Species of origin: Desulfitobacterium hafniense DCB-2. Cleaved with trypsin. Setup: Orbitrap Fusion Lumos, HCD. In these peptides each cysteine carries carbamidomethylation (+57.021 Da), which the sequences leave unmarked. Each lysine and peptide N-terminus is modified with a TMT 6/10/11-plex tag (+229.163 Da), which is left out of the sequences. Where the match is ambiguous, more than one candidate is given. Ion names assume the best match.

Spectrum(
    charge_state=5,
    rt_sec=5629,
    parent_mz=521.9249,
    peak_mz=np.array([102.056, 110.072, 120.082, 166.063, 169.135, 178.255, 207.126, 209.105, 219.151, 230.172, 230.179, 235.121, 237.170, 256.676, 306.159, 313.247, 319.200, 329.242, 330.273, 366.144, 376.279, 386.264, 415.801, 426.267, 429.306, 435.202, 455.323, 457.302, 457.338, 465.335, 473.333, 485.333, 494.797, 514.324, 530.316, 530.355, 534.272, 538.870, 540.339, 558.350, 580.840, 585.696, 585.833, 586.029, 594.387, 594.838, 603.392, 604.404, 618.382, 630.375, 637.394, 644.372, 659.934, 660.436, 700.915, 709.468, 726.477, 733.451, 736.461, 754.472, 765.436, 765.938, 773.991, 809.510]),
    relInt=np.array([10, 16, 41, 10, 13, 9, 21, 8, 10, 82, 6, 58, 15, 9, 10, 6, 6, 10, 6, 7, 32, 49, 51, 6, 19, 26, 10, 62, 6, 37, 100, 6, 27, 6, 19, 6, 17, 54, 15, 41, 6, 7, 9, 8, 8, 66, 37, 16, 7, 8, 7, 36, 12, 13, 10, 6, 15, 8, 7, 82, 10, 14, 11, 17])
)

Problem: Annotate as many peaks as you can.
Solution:
376.279  y1
473.333  y2
237.170  y2²⁺
415.801  y3²⁺
465.335  y4²⁺
538.870  y5²⁺
603.392  y6²⁺
659.934  y7²⁺
709.468  y8²⁺
773.991  y9²⁺
809.510  y10²⁺
585.696  y11³⁺
329.242  b1
386.264  b2
457.302  b3
558.350  b4
754.472  b6
494.797  b8²⁺
530.316  b9²⁺
594.838  b10²⁺
644.372  b11²⁺
700.915  b12²⁺
765.436  b13²⁺
455.323  y2-H2O
530.355  y5-NH3²⁺
594.387  y6-H2O²⁺
540.339  b4-H2O
637.394  b5-H2O
736.461  b6-H2O
585.833  b10-H2O²⁺
429.306  a3
726.477  a6
207.126  internal PH-CO
209.105  internal HA
235.121  internal PH
306.159  internal PHA
435.202  internal PHAE
457.338  internal VK
534.272  internal PHAEV
604.404  internal FVK
733.451  internal EFVK
102.056  imm. E
110.072  imm. H
120.082  imm. F
230.172  whole tag
586.029  y11³⁺ 13C
660.436  y7²⁺ 13C
765.938  b13²⁺ 13C

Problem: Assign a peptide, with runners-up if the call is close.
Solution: VGATPVPHAEVLEFVKPK (prob. 0.99)

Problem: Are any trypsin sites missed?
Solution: No missed sites.

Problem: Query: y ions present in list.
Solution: y1, y2, y3, y4, y5, y6, y7, y8, y9, y10 and y11.

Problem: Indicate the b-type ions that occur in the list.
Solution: b1, b2, b3, b4, b6, b8, b9, b10, b11, b12 and b13.

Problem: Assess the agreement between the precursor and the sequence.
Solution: From the calculated m/z, 521.9195, an error of +10.3 ppm follows.